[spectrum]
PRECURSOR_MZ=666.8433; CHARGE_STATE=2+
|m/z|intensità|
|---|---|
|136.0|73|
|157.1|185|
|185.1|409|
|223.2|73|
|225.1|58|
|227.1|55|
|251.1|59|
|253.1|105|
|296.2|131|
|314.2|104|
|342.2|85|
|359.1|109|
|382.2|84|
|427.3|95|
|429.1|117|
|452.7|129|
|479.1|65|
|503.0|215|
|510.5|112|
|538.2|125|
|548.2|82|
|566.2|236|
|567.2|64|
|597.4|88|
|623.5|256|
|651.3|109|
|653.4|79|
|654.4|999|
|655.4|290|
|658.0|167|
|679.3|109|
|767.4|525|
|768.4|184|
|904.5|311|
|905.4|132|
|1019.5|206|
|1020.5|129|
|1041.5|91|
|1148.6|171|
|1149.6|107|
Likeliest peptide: SPEDHIGAVLER[Label:13C(6)15N(4)], confident, 99%
Modified residues: a heavy SILAC label on R12; Chemical formula: C50[13C]6H91N13[15N]4O20; Calculated monoisotopic mass: 1331.6709 Da; Matched intensity: 79%; Bond coverage: 6 of 11; From protein: Nucleolar GTP-binding protein 2 (GNL2, Q13823); Species: Homo sapiens; Stretches of unproven order: P2-D4, A8-V9, L10-R12
Explained peaks:
157.1: a2
185.1: y1 or b2
296.2: y2-H2O or b3-H2O
314.2: y2 or b3
427.3: y3
429.1: b4
452.7: y8 2+
510.5: y9 2+ or b10 2+
538.2: a5
548.2: b5-H2O
566.2: b5
567.2: b5 isotope
597.4: y5
623.5: y11 2+
651.3: a6
654.4: y6
655.4: y6 isotope
658.0: precursor-H2O 2+
679.3: b6
767.4: y7
768.4: y7 isotope
904.5: y8
905.4: y8 isotope
1019.5: y9 or b10
1148.6: y10 or b11

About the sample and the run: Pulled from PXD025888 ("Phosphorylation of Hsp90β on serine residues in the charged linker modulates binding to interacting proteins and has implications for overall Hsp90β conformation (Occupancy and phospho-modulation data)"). The specimen is from Homo sapiens. The experiment used Orbitrap Fusion as its mass spectrometer. The fragment scans are low resolution (about ±0.5 m/z).